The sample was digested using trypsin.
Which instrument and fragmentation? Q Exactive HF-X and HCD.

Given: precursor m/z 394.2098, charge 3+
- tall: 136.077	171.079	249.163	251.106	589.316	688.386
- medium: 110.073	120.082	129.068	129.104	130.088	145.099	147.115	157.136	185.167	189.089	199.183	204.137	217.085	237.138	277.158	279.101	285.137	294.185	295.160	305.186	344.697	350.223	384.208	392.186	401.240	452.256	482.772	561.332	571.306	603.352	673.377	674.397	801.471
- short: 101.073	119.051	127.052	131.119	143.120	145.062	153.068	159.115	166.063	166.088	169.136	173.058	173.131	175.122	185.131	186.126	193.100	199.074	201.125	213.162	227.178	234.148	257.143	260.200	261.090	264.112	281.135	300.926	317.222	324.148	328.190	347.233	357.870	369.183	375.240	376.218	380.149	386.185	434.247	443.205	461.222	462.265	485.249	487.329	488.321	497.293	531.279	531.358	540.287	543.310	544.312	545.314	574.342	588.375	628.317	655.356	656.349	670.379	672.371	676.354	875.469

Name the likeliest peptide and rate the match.
TDYLVHFTGK 0.99

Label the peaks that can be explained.
110.073: immonium H, 120.082: immonium F, 129.104: y1-H2O, 130.088: y1-NH3, 136.077: immonium Y, 147.115: y1, 185.167: int LV-CO, 186.126: y2-H2O, 189.089: a2, 199.074: b2-H2O, 204.137: y2, 213.162: int LV, 217.085: b2, 237.138: int VH, 249.163: int YL-CO, 251.106: int DY-CO, 257.143: int HF-CO, 277.158: int YL, 279.101: int DY, 285.137: int HF, 295.160: y5(2+), 305.186: y3, 344.697: y6(2+), 350.223: int LVH, 380.149: b3, 384.208: int VHF, 386.185: int HFT, 392.186: int DYL, 401.240: y7(2+), 434.247: y4-H2O, 452.256: y4, 482.772: y8(2+), 497.293: int LVHF, 531.279: y9-H2O(2+), 540.287: y9(2+), 571.306: y5-H2O, 589.316: y5, 670.379: y6-H2O, 688.386: y6, 801.471: y7

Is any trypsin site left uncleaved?
No site was missed.

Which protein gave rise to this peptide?
ABC-type quaternary amine transporter (KII88_06625, A0AB35G0B2, Leuconostoc gelidum), residues 251 to 260; the same sequence is also encoded elsewhere (other genes: 1).